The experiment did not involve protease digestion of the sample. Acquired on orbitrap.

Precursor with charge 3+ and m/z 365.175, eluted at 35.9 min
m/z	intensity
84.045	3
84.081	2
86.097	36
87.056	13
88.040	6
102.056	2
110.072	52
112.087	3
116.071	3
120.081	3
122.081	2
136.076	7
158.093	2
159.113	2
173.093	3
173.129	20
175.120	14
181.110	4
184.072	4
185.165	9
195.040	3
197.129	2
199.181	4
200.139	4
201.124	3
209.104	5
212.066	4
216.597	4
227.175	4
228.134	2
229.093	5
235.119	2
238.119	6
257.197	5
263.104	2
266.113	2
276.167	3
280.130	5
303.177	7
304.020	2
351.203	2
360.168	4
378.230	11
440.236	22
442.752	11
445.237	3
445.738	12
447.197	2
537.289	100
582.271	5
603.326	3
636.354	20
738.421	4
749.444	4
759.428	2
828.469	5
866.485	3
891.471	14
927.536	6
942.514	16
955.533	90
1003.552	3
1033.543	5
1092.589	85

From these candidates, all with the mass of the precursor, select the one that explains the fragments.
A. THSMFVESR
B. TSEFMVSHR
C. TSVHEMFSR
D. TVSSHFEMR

D, sequence TVSSHFEMR. Series b and y, matched ions: 2 for A, 1 for B, 1 for C and 5 for D.

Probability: 0.95
Identified fragments: 84.045 (Imm-E-H2O) | 102.056 (Imm-E) | 110.072 (Imm-H) | 112.087 (Imm-R-NH3) | 120.081 (Imm-F) | 158.093 (y1-NH3) | 173.129 (a2) | 175.120 (y1) | 201.124 (b2) | 360.168 (y5^2+) | 447.197 (y7^2+) | 582.271 (y4)